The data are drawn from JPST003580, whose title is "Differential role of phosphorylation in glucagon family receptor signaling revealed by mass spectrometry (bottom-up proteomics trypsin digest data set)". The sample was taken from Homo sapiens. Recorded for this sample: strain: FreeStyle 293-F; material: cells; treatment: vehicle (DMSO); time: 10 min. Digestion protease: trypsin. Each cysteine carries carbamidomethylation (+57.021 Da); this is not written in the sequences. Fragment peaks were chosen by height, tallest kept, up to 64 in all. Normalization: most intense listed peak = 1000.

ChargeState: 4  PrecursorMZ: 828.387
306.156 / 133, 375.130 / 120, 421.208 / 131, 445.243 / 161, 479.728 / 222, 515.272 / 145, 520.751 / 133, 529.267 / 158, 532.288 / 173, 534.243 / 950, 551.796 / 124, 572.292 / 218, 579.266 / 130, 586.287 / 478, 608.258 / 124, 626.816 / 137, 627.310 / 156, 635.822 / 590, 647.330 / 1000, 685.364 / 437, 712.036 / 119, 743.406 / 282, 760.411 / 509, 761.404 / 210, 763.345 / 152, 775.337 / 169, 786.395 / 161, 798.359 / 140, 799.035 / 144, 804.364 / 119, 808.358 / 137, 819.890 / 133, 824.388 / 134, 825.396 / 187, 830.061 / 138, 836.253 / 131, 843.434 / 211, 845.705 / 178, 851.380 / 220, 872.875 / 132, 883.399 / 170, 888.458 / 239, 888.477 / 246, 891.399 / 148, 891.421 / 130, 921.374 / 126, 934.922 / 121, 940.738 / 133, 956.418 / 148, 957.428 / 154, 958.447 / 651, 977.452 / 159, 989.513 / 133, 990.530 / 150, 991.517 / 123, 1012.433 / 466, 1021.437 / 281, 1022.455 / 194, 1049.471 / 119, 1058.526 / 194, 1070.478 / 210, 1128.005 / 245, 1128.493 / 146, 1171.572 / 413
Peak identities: [(306.16, "y2 +MR"), (534.24, "y4 +NN"), (647.33, "y5 +L"), (760.41, "y6 +L"), (888.48, "y7 +Q"), (989.51, "y8 +T"), (551.80, "y9++ +L"), (1070.48, "y19++"), (685.36, "b6"), (786.40, "b7 +T"), (843.43, "b8 +G"), (958.45, "b9 +D"), (479.73, "b9++"), (529.27, "b10++ +V"), (1171.57, "b11 +N"), (586.29, "b11++"), (635.82, "b12++ +V"), (1012.43, "y18-NH3++"), (520.75, "b10-NH3++"), (626.82, "b12-H2O++"), (627.31, "b12-NH3++")]
First choice: DLRNVSTGDVNVEM[Oxidation]NAAPGVDLTQLLNNMR with a calcium ion in place of two protons (+37.947 Da); the site is not settled
Conf.: tentative
Neutral mass: 3309.519 Da